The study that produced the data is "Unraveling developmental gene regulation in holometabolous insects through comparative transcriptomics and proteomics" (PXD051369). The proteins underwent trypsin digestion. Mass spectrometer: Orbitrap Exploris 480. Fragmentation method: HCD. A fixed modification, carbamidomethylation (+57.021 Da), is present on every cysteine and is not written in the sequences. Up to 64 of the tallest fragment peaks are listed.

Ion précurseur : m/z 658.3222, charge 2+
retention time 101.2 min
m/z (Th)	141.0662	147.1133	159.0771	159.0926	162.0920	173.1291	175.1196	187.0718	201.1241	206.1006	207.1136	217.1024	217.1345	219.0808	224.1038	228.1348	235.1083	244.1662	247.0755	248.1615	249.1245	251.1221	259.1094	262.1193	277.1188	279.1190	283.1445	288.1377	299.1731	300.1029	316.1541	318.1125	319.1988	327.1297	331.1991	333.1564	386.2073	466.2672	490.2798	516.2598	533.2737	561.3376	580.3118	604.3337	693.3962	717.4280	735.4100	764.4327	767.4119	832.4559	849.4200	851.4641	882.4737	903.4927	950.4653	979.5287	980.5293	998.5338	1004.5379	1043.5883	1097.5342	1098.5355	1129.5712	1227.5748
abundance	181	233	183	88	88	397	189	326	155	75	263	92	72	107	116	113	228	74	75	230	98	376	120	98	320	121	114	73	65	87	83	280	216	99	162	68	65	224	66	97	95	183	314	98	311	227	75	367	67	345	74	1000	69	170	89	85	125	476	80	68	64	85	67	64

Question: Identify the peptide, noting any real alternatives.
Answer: ADMFSALNFATK 0.99

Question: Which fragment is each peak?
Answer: y(1) at 147.1133; a(2) at 159.0771; b(2) at 187.0718; internal-FS-CO at 207.1136; internal-DM-CO at 219.0808; internal-LN at 228.1348; internal-FS at 235.1083; internal-DM at 247.0755; y(2) at 248.1615; internal-MF-CO at 251.1221; internal-NF at 262.1193; internal-MF at 279.1190; internal-ALN at 299.1731; b(3)-H2O at 300.1029; b(3) at 318.1125; y(3) at 319.1988; internal-NFA at 333.1564; internal-SALN at 386.2073; y(4) at 466.2672; y(5) at 580.3118; y(6) at 693.3962; y(7) at 764.4327; y(8) at 851.4641; y(9)-H2O at 980.5293; y(9) at 998.5338; y(10) at 1129.5712; y(11)-NH3 at 1227.5748

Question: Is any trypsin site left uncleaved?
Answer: Zero missed sites.

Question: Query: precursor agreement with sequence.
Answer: Error +1.5 ppm vs. calculated m/z 658.3212.